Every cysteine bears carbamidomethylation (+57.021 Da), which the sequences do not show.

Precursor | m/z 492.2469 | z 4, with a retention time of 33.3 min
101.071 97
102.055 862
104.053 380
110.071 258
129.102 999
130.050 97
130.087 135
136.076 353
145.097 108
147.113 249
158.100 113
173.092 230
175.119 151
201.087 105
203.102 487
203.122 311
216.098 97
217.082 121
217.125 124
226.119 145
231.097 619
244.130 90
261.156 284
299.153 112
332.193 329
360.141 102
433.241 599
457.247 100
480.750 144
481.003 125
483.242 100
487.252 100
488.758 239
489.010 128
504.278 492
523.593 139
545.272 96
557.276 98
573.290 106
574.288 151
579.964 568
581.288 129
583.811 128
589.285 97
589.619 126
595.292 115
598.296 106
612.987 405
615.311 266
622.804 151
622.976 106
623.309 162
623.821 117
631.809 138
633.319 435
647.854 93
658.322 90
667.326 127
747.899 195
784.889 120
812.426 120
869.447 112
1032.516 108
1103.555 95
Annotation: 129.102 -> y1-H2O | 102.055 -> imm. E | 231.097 -> b2 | 433.241 -> y4 | 504.278 -> y5 | 203.102 -> a2 | 633.319 -> y6 | 332.193 -> y3 | 261.156 -> y2 | 615.311 -> y6-H2O | 147.113 -> y1 | 623.309 -> b11-H2O 2+ isotope | 622.804 -> b11-H2O 2+ | 631.809 -> b11 2+ | 130.087 -> y1-NH3 | 581.288 -> b10 2+ | 667.326 -> b12 2+ | 217.125 -> y4 2+ | 1032.516 -> b9 | 360.141 -> b3 | 487.252 -> y5-NH3 | 589.285 -> b5 | 658.322 -> b12-H2O 2+ | 244.130 -> y2-NH3
Call: TEETKEKVSETAEATANK
Confidence in the match: very high, 99%
PTMs: none
Chemical formula: C80H136N22O35
Calculated monoisotopic mass: 1964.9538 Da
Cleavages seen: 12 of 17
Measured neutral mass: 1964.958 Da
Residues whose order the peaks leave open: T1-E2, T4-K5, E6-S9

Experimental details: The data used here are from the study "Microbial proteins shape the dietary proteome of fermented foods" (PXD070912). Experimental condition: material: tempeh; extract: SDS lysate, S-Trap tryptic peptides. The digest was prepared with trypsin. Mass spectrometer: Orbitrap Exploris 480. Fragmentation method: HCD.